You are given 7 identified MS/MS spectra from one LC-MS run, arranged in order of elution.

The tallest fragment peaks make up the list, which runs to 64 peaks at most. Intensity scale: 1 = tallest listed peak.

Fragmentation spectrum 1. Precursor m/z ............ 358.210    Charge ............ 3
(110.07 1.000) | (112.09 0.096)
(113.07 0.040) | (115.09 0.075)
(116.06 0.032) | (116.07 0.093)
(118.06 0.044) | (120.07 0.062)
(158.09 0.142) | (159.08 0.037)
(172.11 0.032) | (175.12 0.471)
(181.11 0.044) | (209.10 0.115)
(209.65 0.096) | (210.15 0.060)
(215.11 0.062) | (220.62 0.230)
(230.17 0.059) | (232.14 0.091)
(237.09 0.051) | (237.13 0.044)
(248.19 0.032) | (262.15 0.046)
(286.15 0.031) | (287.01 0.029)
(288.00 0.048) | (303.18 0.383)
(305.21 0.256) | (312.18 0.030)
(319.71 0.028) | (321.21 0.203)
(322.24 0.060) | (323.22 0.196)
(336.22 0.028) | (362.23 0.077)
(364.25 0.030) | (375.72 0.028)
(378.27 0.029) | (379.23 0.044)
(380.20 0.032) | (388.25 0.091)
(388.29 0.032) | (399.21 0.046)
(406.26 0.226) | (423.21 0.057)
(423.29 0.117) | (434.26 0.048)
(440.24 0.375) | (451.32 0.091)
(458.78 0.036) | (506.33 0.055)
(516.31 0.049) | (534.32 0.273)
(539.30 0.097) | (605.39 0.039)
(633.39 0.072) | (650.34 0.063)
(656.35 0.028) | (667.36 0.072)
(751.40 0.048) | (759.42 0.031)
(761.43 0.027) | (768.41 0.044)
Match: (+304.21)-TQVHAGR 99%
Annotated peaks:
(110.07 1.000) (immonium H) | (112.09 0.096) (immonium R-NH3)
(113.07 0.040) (?) | (115.09 0.075) (?)
(116.06 0.032) (?) | (116.07 0.093) (?)
(118.06 0.044) (?) | (120.07 0.062) (?)
(158.09 0.142) (y_1-NH3+) | (159.08 0.037) (?)
(172.11 0.032) (?) | (175.12 0.471) (y_1+)
(181.11 0.044) (internal HA-CO) | (209.10 0.115) (internal HA)
(209.65 0.096) (?) | (210.15 0.060) (?)
(215.11 0.062) (y_2-NH3+) | (220.62 0.230) (y_4++)
(230.17 0.059) (?) | (232.14 0.091) (y_2+)
(237.09 0.051) (?) | (237.13 0.044) (internal VH)
(248.19 0.032) (?) | (262.15 0.046) (?)
(286.15 0.031) (y_3-NH3+) | (287.01 0.029) (?)
(288.00 0.048) (?) | (303.18 0.383) (y_3+)
(305.21 0.256) (whole tag) | (312.18 0.030) (?)
(319.71 0.028) (?) | (321.21 0.203) (?)
(322.24 0.060) (?) | (323.22 0.196) (?)
(336.22 0.028) (?) | (362.23 0.077) (?)
(364.25 0.030) (?) | (375.72 0.028) (?)
(378.27 0.029) (a_1+) | (379.23 0.044) (?)
(380.20 0.032) (?) | (388.25 0.091) (?)
(388.29 0.032) (?) | (399.21 0.046) (?)
(406.26 0.226) (b_1+) | (423.21 0.057) (y_4-NH3+)
(423.29 0.117) (?) | (434.26 0.048) (?)
(440.24 0.375) (y_4+) | (451.32 0.091) (?)
(458.78 0.036) (?) | (506.33 0.055) (a_2+)
(516.31 0.049) (b_2-H2O+) | (534.32 0.273) (b_2+)
(539.30 0.097) (y_5+) | (605.39 0.039) (a_3+)
(633.39 0.072) (b_3+) | (650.34 0.063) (y_6-NH3+)
(656.35 0.028) (?) | (667.36 0.072) (y_6+)
(751.40 0.048) (?) | (759.42 0.031) (?)
(761.43 0.027) (?) | (768.41 0.044) (?)

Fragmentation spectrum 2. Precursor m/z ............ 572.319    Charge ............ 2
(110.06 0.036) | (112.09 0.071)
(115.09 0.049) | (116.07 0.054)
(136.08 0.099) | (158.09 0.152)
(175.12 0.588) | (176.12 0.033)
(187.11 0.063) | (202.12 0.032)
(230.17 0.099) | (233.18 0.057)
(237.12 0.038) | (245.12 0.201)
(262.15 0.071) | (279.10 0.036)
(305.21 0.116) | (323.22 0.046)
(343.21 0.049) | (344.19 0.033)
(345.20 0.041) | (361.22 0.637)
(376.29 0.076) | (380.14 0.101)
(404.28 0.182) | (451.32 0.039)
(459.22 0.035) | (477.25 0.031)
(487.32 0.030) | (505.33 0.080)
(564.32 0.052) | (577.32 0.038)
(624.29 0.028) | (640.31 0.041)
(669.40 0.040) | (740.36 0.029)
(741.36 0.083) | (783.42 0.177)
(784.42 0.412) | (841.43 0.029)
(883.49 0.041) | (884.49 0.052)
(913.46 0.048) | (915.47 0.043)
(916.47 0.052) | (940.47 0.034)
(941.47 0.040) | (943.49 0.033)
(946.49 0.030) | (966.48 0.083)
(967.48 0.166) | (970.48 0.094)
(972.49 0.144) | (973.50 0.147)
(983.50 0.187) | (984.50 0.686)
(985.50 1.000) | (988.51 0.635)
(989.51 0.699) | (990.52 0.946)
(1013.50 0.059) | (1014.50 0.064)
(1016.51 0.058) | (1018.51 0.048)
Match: (+304.21)-VTYDVSR 98%
Annotated peaks:
(110.06 0.036) (?) | (112.09 0.071) (immonium R-NH3)
(115.09 0.049) (?) | (116.07 0.054) (?)
(136.08 0.099) (immonium Y) | (158.09 0.152) (y_1-NH3+)
(175.12 0.588) (y_1+) | (176.12 0.033) (?)
(187.11 0.063) (?) | (202.12 0.032) (?)
(230.17 0.099) (?) | (233.18 0.057) (?)
(237.12 0.038) (?) | (245.12 0.201) (y_2-NH3+)
(262.15 0.071) (y_2+) | (279.10 0.036) (?)
(305.21 0.116) (whole tag) | (323.22 0.046) (?)
(343.21 0.049) (y_3-H2O+) | (344.19 0.033) (y_3-NH3+)
(345.20 0.041) (?) | (361.22 0.637) (y_3+)
(376.29 0.076) (a_1+) | (380.14 0.101) (internal TYD)
(404.28 0.182) (b_1+) | (451.32 0.039) (?)
(459.22 0.035) (y_4-NH3+) | (477.25 0.031) (?)
(487.32 0.030) (b_2-H2O+) | (505.33 0.080) (b_2+)
(564.32 0.052) (?) | (577.32 0.038) (?)
(624.29 0.028) (?) | (640.31 0.041) (?)
(669.40 0.040) (?) | (740.36 0.029) (y_6+)
(741.36 0.083) (?) | (783.42 0.177) (b_4+)
(784.42 0.412) (?) | (841.43 0.029) (?)
(883.49 0.041) (?) | (884.49 0.052) (?)
(913.46 0.048) (?) | (915.47 0.043) (?)
(916.47 0.052) (?) | (940.47 0.034) (?)
(941.47 0.040) (?) | (943.49 0.033) (?)
(946.49 0.030) (?) | (966.48 0.083) (?)
(967.48 0.166) (?) | (970.48 0.094) (?)
(972.49 0.144) (?) | (973.50 0.147) (?)
(983.50 0.187) (?) | (984.50 0.686) (?)
(985.50 1.000) (?) | (988.51 0.635) (?)
(989.51 0.699) (?) | (990.52 0.946) (?)
(1013.50 0.059) (?) | (1014.50 0.064) (?)
(1016.51 0.058) (?) | (1018.51 0.048) (?)

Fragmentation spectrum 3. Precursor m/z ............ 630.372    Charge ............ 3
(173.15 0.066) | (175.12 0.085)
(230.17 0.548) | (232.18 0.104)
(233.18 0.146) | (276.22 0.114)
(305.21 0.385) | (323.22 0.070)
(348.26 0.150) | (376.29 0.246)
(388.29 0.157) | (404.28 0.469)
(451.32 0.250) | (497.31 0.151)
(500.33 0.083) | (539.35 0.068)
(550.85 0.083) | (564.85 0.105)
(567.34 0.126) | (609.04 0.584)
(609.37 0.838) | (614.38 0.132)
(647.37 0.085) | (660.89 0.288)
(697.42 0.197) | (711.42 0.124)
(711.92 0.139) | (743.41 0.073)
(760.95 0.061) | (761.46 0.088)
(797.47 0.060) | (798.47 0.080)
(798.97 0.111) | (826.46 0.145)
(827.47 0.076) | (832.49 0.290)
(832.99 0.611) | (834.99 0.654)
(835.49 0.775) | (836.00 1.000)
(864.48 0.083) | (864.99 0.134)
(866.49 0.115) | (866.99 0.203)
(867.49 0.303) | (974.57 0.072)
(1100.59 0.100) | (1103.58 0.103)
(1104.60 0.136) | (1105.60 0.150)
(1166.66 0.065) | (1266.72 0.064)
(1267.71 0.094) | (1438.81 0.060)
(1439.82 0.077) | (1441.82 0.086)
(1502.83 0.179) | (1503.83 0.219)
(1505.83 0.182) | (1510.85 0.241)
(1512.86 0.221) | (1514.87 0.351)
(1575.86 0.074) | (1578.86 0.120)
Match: (+304.21)-VYK(+304.21)EM(+15.99)YK(+304.21) 90%
Annotated peaks:
(173.15 0.066) (?) | (175.12 0.085) (?)
(230.17 0.548) (?) | (232.18 0.104) (?)
(233.18 0.146) (?) | (276.22 0.114) (?)
(305.21 0.385) (whole tag) | (323.22 0.070) (?)
(348.26 0.150) (?) | (376.29 0.246) (a_1+)
(388.29 0.157) (?) | (404.28 0.469) (b_1+)
(451.32 0.250) (y_1+) | (497.31 0.151) (?)
(500.33 0.083) (b_3++) | (539.35 0.068) (a_2+)
(550.85 0.083) (?) | (564.85 0.105) (b_4++)
(567.34 0.126) (b_2+) | (609.04 0.584) (precursor-CH4SO+++)
(609.37 0.838) (precursor-CH4SO+++ isotope) | (614.38 0.132) (y_2+)
(647.37 0.085) (?) | (660.89 0.288) (?)
(697.42 0.197) (y_3-CH4SO+) | (711.42 0.124) (y_6-CH4SO++)
(711.92 0.139) (y_6-CH4SO++ isotope) | (743.41 0.073) (y_6++)
(760.95 0.061) (?) | (761.46 0.088) (?)
(797.47 0.060) (?) | (798.47 0.080) (?)
(798.97 0.111) (?) | (826.46 0.145) (y_4-CH4SO+)
(827.47 0.076) (?) | (832.49 0.290) (?)
(832.99 0.611) (?) | (834.99 0.654) (?)
(835.49 0.775) (?) | (836.00 1.000) (?)
(864.48 0.083) (?) | (864.99 0.134) (?)
(866.49 0.115) (?) | (866.99 0.203) (?)
(867.49 0.303) (?) | (974.57 0.072) (?)
(1100.59 0.100) (?) | (1103.58 0.103) (?)
(1104.60 0.136) (?) | (1105.60 0.150) (?)
(1166.66 0.065) (?) | (1266.72 0.064) (?)
(1267.71 0.094) (?) | (1438.81 0.060) (?)
(1439.82 0.077) (?) | (1441.82 0.086) (?)
(1502.83 0.179) (?) | (1503.83 0.219) (?)
(1505.83 0.182) (?) | (1510.85 0.241) (?)
(1512.86 0.221) (?) | (1514.87 0.351) (?)
(1575.86 0.074) (?) | (1578.86 0.120) (?)

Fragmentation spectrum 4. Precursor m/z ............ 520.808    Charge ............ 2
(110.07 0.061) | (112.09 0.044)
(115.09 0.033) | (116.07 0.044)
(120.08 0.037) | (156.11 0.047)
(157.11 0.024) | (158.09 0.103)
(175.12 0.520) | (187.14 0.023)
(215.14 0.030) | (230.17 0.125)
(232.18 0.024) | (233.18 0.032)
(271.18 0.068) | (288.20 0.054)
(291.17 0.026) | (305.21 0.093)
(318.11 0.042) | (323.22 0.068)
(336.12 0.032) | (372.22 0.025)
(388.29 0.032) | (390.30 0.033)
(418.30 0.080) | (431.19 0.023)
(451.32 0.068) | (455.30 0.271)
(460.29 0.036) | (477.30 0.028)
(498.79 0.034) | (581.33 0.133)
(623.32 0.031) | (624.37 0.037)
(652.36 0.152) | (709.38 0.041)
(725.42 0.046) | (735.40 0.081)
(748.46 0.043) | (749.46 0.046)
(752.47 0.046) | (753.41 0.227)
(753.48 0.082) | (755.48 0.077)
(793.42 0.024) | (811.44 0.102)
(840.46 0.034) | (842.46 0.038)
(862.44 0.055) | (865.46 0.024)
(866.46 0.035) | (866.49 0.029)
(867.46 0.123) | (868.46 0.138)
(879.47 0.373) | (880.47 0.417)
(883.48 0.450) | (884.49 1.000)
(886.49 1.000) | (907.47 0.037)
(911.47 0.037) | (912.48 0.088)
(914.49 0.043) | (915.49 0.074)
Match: (+42.01)-PVQLTTALR 85% or other 15%
Annotated peaks:
(110.07 0.061) (?) | (112.09 0.044) (immonium R-NH3)
(115.09 0.033) (?) | (116.07 0.044) (?)
(120.08 0.037) (?) | (156.11 0.047) (?)
(157.11 0.024) (y_1-H2O+) | (158.09 0.103) (y_1-NH3+)
(175.12 0.520) (y_1+) | (187.14 0.023) (?)
(215.14 0.030) (?) | (230.17 0.125) (?)
(232.18 0.024) (?) | (233.18 0.032) (?)
(271.18 0.068) (y_2-NH3+) | (288.20 0.054) (y_2+)
(291.17 0.026) (?) | (305.21 0.093) (?)
(318.11 0.042) (?) | (323.22 0.068) (?)
(336.12 0.032) (?) | (372.22 0.025) (?)
(388.29 0.032) (?) | (390.30 0.033) (?)
(418.30 0.080) (?) | (431.19 0.023) (?)
(451.32 0.068) (?) | (455.30 0.271) (?)
(460.29 0.036) (y_4+) | (477.30 0.028) (?)
(498.79 0.034) (?) | (581.33 0.133) (b_5+)
(623.32 0.031) (?) | (624.37 0.037) (?)
(652.36 0.152) (?) | (709.38 0.041) (?)
(725.42 0.046) (a_7+) | (735.40 0.081) (b_7-H2O+)
(748.46 0.043) (?) | (749.46 0.046) (?)
(752.47 0.046) (?) | (753.41 0.227) (b_7+)
(753.48 0.082) (?) | (755.48 0.077) (?)
(793.42 0.024) (?) | (811.44 0.102) (?)
(840.46 0.034) (?) | (842.46 0.038) (?)
(862.44 0.055) (?) | (865.46 0.024) (?)
(866.46 0.035) (?) | (866.49 0.029) (b_8+)
(867.46 0.123) (?) | (868.46 0.138) (?)
(879.47 0.373) (?) | (880.47 0.417) (?)
(883.48 0.450) (?) | (884.49 1.000) (?)
(886.49 1.000) (?) | (907.47 0.037) (?)
(911.47 0.037) (?) | (912.48 0.088) (?)
(914.49 0.043) (?) | (915.49 0.074) (?)

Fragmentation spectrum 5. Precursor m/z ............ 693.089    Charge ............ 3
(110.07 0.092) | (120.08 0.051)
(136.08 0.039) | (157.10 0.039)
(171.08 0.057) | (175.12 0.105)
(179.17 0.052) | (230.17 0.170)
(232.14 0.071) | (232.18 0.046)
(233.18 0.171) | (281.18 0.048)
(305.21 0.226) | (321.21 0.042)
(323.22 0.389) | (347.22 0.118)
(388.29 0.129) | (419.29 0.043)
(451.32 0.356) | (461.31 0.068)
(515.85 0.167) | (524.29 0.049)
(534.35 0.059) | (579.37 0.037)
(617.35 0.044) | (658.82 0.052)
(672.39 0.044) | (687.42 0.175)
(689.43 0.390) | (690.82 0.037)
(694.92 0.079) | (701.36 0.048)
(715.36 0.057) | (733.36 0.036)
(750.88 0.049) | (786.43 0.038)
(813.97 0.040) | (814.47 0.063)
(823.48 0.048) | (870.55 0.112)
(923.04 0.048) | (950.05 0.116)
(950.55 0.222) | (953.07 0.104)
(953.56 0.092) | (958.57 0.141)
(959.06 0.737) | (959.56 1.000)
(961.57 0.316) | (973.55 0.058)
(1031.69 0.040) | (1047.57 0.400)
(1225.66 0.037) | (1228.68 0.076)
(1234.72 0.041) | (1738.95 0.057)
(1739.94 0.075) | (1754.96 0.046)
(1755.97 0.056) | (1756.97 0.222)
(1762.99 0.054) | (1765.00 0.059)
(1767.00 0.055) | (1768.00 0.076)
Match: (+304.21)-RLDGSVDFK(+304.21)K(+304.21) 90%
Annotated peaks:
(110.07 0.092) (?) | (120.08 0.051) (immonium F)
(136.08 0.039) (?) | (157.10 0.039) (?)
(171.08 0.057) (?) | (175.12 0.105) (?)
(179.17 0.052) (?) | (230.17 0.170) (?)
(232.14 0.071) (?) | (232.18 0.046) (?)
(233.18 0.171) (?) | (281.18 0.048) (?)
(305.21 0.226) (whole tag) | (321.21 0.042) (?)
(323.22 0.389) (?) | (347.22 0.118) (?)
(388.29 0.129) (?) | (419.29 0.043) (?)
(451.32 0.356) (y_1+) | (461.31 0.068) (b_1+)
(515.85 0.167) (y_3++) | (524.29 0.049) (b_7++)
(534.35 0.059) (?) | (579.37 0.037) (?)
(617.35 0.044) (?) | (658.82 0.052) (?)
(672.39 0.044) (b_3-NH3+) | (687.42 0.175) (precursor-NH3+++)
(689.43 0.390) (b_3+) | (690.82 0.037) (?)
(694.92 0.079) (y_7++) | (701.36 0.048) (?)
(715.36 0.057) (?) | (733.36 0.036) (?)
(750.88 0.049) (?) | (786.43 0.038) (?)
(813.97 0.040) (b_9++) | (814.47 0.063) (b_9++ isotope)
(823.48 0.048) (?) | (870.55 0.112) (?)
(923.04 0.048) (?) | (950.05 0.116) (?)
(950.55 0.222) (?) | (953.07 0.104) (?)
(953.56 0.092) (?) | (958.57 0.141) (?)
(959.06 0.737) (?) | (959.56 1.000) (?)
(961.57 0.316) (?) | (973.55 0.058) (?)
(1031.69 0.040) (?) | (1047.57 0.400) (b_7+)
(1225.66 0.037) (?) | (1228.68 0.076) (?)
(1234.72 0.041) (?) | (1738.95 0.057) (?)
(1739.94 0.075) (?) | (1754.96 0.046) (?)
(1755.97 0.056) (?) | (1756.97 0.222) (?)
(1762.99 0.054) (?) | (1765.00 0.059) (?)
(1767.00 0.055) (?) | (1768.00 0.076) (?)

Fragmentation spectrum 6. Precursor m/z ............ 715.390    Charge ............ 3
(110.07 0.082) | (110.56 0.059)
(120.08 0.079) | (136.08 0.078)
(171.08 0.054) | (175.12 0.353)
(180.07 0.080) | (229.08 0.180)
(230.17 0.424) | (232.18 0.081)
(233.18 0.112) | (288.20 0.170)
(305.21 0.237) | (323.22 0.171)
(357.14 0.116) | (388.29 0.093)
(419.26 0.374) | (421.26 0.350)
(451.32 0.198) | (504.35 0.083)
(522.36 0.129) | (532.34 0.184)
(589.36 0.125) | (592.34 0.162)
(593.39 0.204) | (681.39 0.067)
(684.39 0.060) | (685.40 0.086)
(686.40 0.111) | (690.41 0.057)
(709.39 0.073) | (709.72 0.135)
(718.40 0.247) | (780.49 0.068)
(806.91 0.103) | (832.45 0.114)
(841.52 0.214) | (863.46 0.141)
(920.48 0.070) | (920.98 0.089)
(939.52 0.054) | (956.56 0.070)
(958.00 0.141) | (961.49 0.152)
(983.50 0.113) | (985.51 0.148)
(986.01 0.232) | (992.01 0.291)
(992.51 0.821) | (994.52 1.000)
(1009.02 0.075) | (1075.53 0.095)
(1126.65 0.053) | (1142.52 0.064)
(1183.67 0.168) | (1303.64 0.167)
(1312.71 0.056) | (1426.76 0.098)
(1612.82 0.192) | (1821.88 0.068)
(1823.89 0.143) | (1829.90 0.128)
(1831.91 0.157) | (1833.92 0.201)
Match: (+304.21)-NIGENEGGIDK(+304.21)FSR 99%
Annotated peaks:
(110.07 0.082) (?) | (110.56 0.059) (?)
(120.08 0.079) (immonium F) | (136.08 0.078) (?)
(171.08 0.054) (?) | (175.12 0.353) (y_1+)
(180.07 0.080) (?) | (229.08 0.180) (?)
(230.17 0.424) (?) | (232.18 0.081) (?)
(233.18 0.112) (?) | (288.20 0.170) (?)
(305.21 0.237) (whole tag) | (323.22 0.171) (?)
(357.14 0.116) (?) | (388.29 0.093) (?)
(419.26 0.374) (b_1+) | (421.26 0.350) (y_4++)
(451.32 0.198) (?) | (504.35 0.083) (a_2+)
(522.36 0.129) (?) | (532.34 0.184) (b_2+)
(589.36 0.125) (b_3+) | (592.34 0.162) (y_8++)
(593.39 0.204) (?) | (681.39 0.067) (?)
(684.39 0.060) (?) | (685.40 0.086) (?)
(686.40 0.111) (?) | (690.41 0.057) (a_4+)
(709.39 0.073) (precursor-H2O+++) | (709.72 0.135) (precursor-NH3+++)
(718.40 0.247) (b_4+) | (780.49 0.068) (?)
(806.91 0.103) (y_12++) | (832.45 0.114) (b_5+)
(841.52 0.214) (y_4+) | (863.46 0.141) (y_13++)
(920.48 0.070) (?) | (920.98 0.089) (?)
(939.52 0.054) (y_5-NH3+) | (956.56 0.070) (?)
(958.00 0.141) (?) | (961.49 0.152) (b_6+)
(983.50 0.113) (?) | (985.51 0.148) (?)
(986.01 0.232) (?) | (992.01 0.291) (?)
(992.51 0.821) (?) | (994.52 1.000) (?)
(1009.02 0.075) (?) | (1075.53 0.095) (b_8+)
(1126.65 0.053) (y_7+) | (1142.52 0.064) (?)
(1183.67 0.168) (y_8+) | (1303.64 0.167) (b_10+)
(1312.71 0.056) (y_9+) | (1426.76 0.098) (y_10+)
(1612.82 0.192) (y_12+) | (1821.88 0.068) (?)
(1823.89 0.143) (?) | (1829.90 0.128) (?)
(1831.91 0.157) (?) | (1833.92 0.201) (?)

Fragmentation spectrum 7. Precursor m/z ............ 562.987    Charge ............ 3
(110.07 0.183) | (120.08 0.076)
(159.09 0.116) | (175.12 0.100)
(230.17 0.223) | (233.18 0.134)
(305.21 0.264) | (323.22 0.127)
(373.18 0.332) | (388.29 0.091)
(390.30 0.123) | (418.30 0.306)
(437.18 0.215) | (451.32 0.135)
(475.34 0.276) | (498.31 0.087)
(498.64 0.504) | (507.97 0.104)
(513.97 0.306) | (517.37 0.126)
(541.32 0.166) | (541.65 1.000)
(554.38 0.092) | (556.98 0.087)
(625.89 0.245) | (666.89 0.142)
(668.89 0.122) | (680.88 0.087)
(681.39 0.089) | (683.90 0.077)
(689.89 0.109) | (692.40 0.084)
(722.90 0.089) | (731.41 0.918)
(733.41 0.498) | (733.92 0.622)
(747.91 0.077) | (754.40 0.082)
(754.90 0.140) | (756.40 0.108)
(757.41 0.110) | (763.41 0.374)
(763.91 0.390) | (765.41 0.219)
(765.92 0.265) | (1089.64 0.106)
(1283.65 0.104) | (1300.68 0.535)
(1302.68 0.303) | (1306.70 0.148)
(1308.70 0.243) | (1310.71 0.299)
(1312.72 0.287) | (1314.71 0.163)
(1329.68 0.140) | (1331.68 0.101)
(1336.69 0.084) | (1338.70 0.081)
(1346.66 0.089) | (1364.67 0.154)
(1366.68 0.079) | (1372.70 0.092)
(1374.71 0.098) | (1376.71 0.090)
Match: (+304.21)-IVK(+304.21)WDRDM(+15.99) 90%
Annotated peaks:
(110.07 0.183) (?) | (120.08 0.076) (?)
(159.09 0.116) (immonium W) | (175.12 0.100) (?)
(230.17 0.223) (?) | (233.18 0.134) (?)
(305.21 0.264) (whole tag) | (323.22 0.127) (?)
(373.18 0.332) (y_3-CH4SO+) | (388.29 0.091) (?)
(390.30 0.123) (a_1+) | (418.30 0.306) (b_1+)
(437.18 0.215) (y_3+) | (451.32 0.135) (?)
(475.34 0.276) (b_3++) | (498.31 0.087) (?)
(498.64 0.504) (?) | (507.97 0.104) (?)
(513.97 0.306) (?) | (517.37 0.126) (b_2+)
(541.32 0.166) (?) | (541.65 1.000) (precursor-CH4SO+++)
(554.38 0.092) (?) | (556.98 0.087) (precursor-H2O+++)
(625.89 0.245) (b_5++) | (666.89 0.142) (?)
(668.89 0.122) (?) | (680.88 0.087) (?)
(681.39 0.089) (?) | (683.90 0.077) (?)
(689.89 0.109) (?) | (692.40 0.084) (?)
(722.90 0.089) (?) | (731.41 0.918) (?)
(733.41 0.498) (?) | (733.92 0.622) (?)
(747.91 0.077) (?) | (754.40 0.082) (?)
(754.90 0.140) (?) | (756.40 0.108) (?)
(757.41 0.110) (?) | (763.41 0.374) (?)
(763.91 0.390) (?) | (765.41 0.219) (?)
(765.92 0.265) (?) | (1089.64 0.106) (?)
(1283.65 0.104) (?) | (1300.68 0.535) (?)
(1302.68 0.303) (?) | (1306.70 0.148) (?)
(1308.70 0.243) (?) | (1310.71 0.299) (?)
(1312.72 0.287) (?) | (1314.71 0.163) (?)
(1329.68 0.140) (?) | (1331.68 0.101) (?)
(1336.69 0.084) (?) | (1338.70 0.081) (?)
(1346.66 0.089) (?) | (1364.67 0.154) (?)
(1366.68 0.079) (?) | (1372.70 0.092) (?)
(1374.71 0.098) (?) | (1376.71 0.090) (?)

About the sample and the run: The sample derives from Homo sapiens. Digestion: trypsin. Fragmentation by HCD; spectra measured on Orbitrap Exploris 480.